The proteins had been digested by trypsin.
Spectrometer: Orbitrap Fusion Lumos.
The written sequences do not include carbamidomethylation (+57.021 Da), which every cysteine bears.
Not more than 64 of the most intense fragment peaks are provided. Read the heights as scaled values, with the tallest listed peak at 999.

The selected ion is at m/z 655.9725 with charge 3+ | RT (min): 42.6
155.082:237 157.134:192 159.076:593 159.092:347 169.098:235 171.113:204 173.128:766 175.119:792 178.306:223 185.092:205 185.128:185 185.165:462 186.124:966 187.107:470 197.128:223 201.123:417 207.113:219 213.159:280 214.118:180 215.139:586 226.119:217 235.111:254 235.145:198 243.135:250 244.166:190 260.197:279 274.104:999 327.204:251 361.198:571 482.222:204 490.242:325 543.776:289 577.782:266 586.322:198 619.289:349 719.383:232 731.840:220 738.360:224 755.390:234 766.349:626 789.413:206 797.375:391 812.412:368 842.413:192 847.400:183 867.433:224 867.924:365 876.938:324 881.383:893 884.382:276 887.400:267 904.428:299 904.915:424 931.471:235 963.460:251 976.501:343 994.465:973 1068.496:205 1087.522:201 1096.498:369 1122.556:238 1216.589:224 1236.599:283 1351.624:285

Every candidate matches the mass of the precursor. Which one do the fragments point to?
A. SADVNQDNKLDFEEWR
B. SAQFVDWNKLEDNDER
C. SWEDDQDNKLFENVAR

Answer: A, SADVNQDNKLDFEEWR.

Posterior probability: 99%
Labelled peaks:
mz,ion
175.12,y1
361.20,y2
490.24,y3
619.29,y4
766.35,y5
881.38,y6
994.47,y7
1122.56,y8
1236.60,y9
1351.62,y10
797.38,y12++
904.43,y14++
159.08,b2
274.10,b3
731.84,y11-NH3++
1068.50,b10-NH3
887.40,b15-H2O++
159.09,Imm-W